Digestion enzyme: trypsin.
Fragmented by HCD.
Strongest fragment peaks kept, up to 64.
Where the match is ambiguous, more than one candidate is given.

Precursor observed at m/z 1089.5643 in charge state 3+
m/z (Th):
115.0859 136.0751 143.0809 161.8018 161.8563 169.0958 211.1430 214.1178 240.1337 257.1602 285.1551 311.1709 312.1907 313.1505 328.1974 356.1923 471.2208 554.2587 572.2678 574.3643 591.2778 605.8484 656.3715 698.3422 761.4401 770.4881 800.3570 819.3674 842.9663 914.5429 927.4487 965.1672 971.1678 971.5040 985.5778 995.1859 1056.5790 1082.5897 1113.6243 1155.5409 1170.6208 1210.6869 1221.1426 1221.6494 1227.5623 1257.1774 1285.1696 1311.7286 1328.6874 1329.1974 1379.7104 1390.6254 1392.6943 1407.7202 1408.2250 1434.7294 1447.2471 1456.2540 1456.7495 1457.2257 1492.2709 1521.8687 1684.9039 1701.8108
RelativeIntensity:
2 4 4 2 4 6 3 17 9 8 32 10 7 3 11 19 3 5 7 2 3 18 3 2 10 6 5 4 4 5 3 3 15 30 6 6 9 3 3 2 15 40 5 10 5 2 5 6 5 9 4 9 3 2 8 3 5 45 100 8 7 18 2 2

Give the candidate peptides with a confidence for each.
1) AAAAAPGTSGATPMPTTGAYPLTPGAAGSPVSALRK, very strong, 99%

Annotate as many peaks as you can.
574.3643 [y5], 770.4881 [y7], 914.5429 [y9], 985.5778 [y10], 1113.6243 [y12], 1210.6869 [y13], 605.8484 [y13^2], 1311.7286 [y14], 656.3715 [y14^2], 1521.8687 [y16], 761.4401 [y16^2], 842.9663 [y17^2], 1056.5790 [y22^2], 1170.6208 [y24^2], 1221.1426 [y25^2], 1285.1696 [y27^2], 1328.6874 [y28^2], 1407.7202 [y30^2], 1456.2540 [y31^2], 143.0809 [b2], 214.1178 [b3], 285.1551 [b4], 356.1923 [b5], 698.3422 [b9], 927.4487 [b12], 1155.5409 [b14], 1447.2471 [y31-H2O^2], 115.0859 [a2], 257.1602 [a4], 328.1974 [a5], 169.0958 [int. AP], 211.1430 [int. PL], 240.1337 [int. AAP], 311.1709 [int. AAAP], 312.1907 [int. PLT], 313.1505 [int. AGSP], 471.2208 [int. PGTSGA], 591.2778 [int. PTTGAY], 136.0751 [immonium Y], 1221.6494 [y25^2 isotope], 1329.1974 [y28^2 isotope], 1456.7495 [y31^2 isotope]

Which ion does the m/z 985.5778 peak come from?
The identity of the m/z 985.5778 peak is y10: the last 10 residues (AGSPVSALRK), charge 1+.

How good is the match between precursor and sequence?
Calc. m/z 1089.5661, error -1.7 ppm.

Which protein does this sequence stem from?
SUN domain-containing protein (FGENESH: predicted gene_1.448, A0A0K3C7D1, Rhodotorula toruloides), residues 491 to 526.